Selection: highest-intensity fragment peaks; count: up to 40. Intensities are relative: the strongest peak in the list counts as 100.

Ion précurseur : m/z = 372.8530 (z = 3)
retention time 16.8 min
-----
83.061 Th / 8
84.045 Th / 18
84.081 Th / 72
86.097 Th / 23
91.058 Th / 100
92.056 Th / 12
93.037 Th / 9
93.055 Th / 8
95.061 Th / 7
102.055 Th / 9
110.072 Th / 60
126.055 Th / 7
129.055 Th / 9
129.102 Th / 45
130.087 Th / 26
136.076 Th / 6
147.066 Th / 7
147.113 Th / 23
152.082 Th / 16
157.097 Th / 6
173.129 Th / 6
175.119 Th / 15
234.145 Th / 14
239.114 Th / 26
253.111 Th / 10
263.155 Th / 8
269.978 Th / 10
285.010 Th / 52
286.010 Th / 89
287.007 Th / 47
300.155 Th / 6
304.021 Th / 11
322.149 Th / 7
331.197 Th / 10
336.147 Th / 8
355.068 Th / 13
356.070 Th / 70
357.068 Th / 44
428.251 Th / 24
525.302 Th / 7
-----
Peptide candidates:
#1 [Acetyl]-HSTHSPPPSK (prob. 60%)
Identified fragments:
-----
83.061 Th / 8 (?)
84.045 Th / 18 (?)
84.081 Th / 72 (K-NH3 immonium)
86.097 Th / 23 (?)
91.058 Th / 100 (?)
92.056 Th / 12 (?)
93.037 Th / 9 (?)
93.055 Th / 8 (?)
95.061 Th / 7 (?)
102.055 Th / 9 (?)
110.072 Th / 60 (H immonium)
126.055 Th / 7 (?)
129.055 Th / 9 (?)
129.102 Th / 45 (y1-H2O)
130.087 Th / 26 (y1-NH3)
136.076 Th / 6 (?)
147.066 Th / 7 (?)
147.113 Th / 23 (y1)
152.082 Th / 16 (a1)
157.097 Th / 6 (y3-H2O²⁺)
173.129 Th / 6 (?)
175.119 Th / 15 (?)
234.145 Th / 14 (y2)
239.114 Th / 26 (a2)
253.111 Th / 10 (b4²⁺)
263.155 Th / 8 (y5²⁺)
269.978 Th / 10 (?)
285.010 Th / 52 (?)
286.010 Th / 89 (?)
287.007 Th / 47 (?)
300.155 Th / 6 (?)
304.021 Th / 11 (?)
322.149 Th / 7 (int HSP)
331.197 Th / 10 (y3)
336.147 Th / 8 (b6-H2O²⁺)
355.068 Th / 13 (?)
356.070 Th / 70 (?)
357.068 Th / 44 (?)
428.251 Th / 24 (y4)
525.302 Th / 7 (y5)
-----

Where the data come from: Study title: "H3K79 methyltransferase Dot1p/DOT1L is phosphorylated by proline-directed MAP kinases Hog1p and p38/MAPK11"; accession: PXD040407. The sample material stems from Saccharomyces cerevisiae. The sample: material: purified Dot1p protein (gel band). Peptides were produced with trypsin as the protease. These spectra were measured on Q Exactive HF.